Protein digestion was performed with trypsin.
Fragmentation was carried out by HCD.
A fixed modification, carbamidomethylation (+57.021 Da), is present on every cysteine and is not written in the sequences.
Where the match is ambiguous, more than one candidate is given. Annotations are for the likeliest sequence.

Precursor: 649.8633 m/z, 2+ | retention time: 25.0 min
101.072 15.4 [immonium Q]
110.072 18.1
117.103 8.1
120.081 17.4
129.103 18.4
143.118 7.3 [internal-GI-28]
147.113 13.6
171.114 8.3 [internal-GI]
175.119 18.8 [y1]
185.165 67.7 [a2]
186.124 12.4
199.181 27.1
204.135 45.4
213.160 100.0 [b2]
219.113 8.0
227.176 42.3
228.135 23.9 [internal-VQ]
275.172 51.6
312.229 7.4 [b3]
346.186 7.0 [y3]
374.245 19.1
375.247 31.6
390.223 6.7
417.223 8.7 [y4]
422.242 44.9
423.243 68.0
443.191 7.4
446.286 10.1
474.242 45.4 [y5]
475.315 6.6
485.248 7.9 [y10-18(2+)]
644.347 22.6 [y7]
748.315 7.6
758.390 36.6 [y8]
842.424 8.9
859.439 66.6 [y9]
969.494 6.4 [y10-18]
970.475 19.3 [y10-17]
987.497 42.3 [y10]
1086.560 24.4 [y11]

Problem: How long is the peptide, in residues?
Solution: 13 residues in total.

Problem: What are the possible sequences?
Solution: VLVQTNGIGANGR (firm)

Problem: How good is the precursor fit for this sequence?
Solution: Computed m/z 649.8624, giving +1.4 ppm error.